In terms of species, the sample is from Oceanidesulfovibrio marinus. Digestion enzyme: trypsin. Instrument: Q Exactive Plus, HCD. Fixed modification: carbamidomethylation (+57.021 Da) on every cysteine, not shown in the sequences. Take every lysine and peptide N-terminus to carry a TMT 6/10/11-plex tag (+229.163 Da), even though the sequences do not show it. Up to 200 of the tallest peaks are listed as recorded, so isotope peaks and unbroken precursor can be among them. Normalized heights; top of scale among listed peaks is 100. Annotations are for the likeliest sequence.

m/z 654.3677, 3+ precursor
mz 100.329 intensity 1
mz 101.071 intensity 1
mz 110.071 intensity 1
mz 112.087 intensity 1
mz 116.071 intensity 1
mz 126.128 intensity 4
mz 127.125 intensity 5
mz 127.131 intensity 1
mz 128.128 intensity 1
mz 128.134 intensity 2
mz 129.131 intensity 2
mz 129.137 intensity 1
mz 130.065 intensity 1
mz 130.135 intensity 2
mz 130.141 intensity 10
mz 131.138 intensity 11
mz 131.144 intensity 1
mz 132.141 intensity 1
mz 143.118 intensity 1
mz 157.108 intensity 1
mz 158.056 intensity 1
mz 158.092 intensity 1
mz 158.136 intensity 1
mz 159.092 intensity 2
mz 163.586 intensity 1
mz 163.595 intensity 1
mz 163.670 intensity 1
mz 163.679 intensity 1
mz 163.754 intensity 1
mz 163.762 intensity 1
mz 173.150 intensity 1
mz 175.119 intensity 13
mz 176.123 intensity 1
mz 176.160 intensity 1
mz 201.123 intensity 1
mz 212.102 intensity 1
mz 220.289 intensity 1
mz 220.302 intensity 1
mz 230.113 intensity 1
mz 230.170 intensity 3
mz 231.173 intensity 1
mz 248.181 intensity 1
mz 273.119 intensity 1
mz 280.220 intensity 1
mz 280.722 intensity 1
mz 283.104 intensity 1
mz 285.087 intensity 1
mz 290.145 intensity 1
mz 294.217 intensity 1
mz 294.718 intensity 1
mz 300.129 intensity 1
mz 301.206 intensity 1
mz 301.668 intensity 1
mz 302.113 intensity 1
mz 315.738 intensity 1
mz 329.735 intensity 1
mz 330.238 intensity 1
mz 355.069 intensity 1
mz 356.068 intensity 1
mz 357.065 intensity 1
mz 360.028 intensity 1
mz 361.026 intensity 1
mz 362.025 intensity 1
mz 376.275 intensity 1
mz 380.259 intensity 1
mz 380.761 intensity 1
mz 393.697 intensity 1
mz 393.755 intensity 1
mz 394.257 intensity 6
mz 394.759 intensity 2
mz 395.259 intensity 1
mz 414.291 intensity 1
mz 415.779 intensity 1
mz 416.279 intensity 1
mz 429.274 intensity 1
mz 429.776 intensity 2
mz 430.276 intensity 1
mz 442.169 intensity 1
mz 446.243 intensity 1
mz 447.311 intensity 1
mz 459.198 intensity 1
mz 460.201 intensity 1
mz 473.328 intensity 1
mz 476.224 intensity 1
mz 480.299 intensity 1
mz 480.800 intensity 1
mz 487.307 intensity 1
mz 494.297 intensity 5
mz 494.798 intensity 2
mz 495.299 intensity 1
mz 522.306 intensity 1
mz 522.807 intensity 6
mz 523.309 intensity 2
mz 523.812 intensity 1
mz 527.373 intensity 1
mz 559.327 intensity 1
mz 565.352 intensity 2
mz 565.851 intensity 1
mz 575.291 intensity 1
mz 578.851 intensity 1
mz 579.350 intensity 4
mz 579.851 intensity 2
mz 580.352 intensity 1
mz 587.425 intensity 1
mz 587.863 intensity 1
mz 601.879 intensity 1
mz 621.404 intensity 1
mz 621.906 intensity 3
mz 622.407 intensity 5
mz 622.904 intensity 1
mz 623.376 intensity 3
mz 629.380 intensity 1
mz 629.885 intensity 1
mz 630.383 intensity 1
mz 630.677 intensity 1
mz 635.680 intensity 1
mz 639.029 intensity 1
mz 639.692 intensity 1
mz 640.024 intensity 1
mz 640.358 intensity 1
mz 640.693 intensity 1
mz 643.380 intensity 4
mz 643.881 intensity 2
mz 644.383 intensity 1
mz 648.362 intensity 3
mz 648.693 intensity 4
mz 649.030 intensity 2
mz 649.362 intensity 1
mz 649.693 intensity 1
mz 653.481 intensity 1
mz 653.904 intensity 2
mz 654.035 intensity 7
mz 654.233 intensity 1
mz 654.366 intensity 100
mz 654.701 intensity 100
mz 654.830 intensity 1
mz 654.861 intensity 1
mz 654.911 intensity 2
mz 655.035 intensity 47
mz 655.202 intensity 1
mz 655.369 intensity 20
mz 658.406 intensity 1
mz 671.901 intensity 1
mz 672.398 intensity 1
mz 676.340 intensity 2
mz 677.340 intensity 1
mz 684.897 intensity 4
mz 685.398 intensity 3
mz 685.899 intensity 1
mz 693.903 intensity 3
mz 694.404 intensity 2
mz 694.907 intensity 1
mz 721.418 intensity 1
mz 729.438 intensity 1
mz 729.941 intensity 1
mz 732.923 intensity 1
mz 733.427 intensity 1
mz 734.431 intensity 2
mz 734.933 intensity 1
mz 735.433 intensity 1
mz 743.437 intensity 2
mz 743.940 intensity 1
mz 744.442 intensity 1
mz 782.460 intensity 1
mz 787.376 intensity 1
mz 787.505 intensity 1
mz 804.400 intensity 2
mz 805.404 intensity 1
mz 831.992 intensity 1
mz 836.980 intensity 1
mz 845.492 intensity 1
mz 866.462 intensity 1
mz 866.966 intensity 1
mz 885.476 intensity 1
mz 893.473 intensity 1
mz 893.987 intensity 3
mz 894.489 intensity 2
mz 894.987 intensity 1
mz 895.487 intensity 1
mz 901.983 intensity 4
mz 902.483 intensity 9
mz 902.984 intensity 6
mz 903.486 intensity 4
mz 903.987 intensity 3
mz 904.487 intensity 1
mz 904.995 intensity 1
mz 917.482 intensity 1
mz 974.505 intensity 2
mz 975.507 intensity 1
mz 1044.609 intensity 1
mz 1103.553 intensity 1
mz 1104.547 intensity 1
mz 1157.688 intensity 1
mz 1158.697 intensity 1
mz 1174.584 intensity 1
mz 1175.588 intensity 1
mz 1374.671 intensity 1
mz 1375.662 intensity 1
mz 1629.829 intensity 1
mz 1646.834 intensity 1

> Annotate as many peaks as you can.
mz,ion
175.119,y1
290.145,y2
476.224,y3
575.291,y4
676.340,y5
804.400,y6
917.482,y7
974.505,y8
1103.553,y9
1174.584,y10
1374.671,y12
587.425,b1
294.217,b1^2
329.735,b2^2
787.505,b3
394.257,b3^2
429.776,b4^2
494.297,b5^2
1044.609,b6
522.807,b6^2
1157.688,b7
579.350,b7^2
643.380,b8^2
693.903,b9^2
743.437,b10^2
893.987,b12^2
157.108,y1-H2O
158.092,y1-NH3
273.119,y2-NH3
459.198,y3-NH3
787.376,y6-NH3
393.697,y6-H2O^2
684.897,b9-H2O^2
734.431,b10-H2O^2
885.476,b12-NH3^2
648.362,p-H2O^3
648.693,p-NH3^3
654.366,p^3
201.123,internal TV
212.102,internal QT-H2O
230.113,internal QT
302.113,internal WD
101.071,imm. Q
112.087,imm. R-NH3
159.092,imm. W
230.170,tag ion
126.128,tag reporter
127.125,tag reporter
127.131,tag reporter
128.128,tag reporter
128.134,tag reporter
129.131,tag reporter
129.137,tag reporter
130.135,tag reporter
130.141,tag reporter
131.138,tag reporter
131.144,tag reporter
132.141,tag reporter M+1
176.123,y1 M+1
231.173,tag ion M+1
294.718,b1^2 M+1
330.238,b2^2 M+1
394.759,b3^2 M+1
395.259,b3^2 M+2
430.276,b4^2 M+1
460.201,y3-NH3 M+1
494.798,b5^2 M+1
495.299,b5^2 M+2
523.309,b6^2 M+1
523.812,b6^2 M+2
579.851,b7^2 M+1
580.352,b7^2 M+2
643.881,b8^2 M+1
644.383,b8^2 M+2
649.030,p-NH3^3 M+1
649.362,p-NH3^3 M+2
649.693,p-NH3^3 M+3
654.701,p^3 M+1
677.340,y5 M+1
685.398,b9-H2O^2 M+1
685.899,b9-H2O^2 M+2
694.404,b9^2 M+1
694.907,b9^2 M+2
734.933,b10-H2O^2 M+1
735.433,b10-H2O^2 M+2
743.940,b10^2 M+1
744.442,b10^2 M+2
805.404,y6 M+1
894.489,b12^2 M+1
894.987,b12^2 M+2
895.487,b12^2 M+3
975.507,y8 M+1
1104.547,y9 M+1
1158.697,b7 M+1
1175.588,y10 M+1

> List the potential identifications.
  KAEAEGIQTVWDR (confidence 99%)

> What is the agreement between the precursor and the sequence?
The deviation from the calculated m/z of 654.3667 is +1.5 ppm.

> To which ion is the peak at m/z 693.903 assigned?
m/z 693.903, ion b9^2, the first 9 residues (KAEAEGIQT), charge 2+.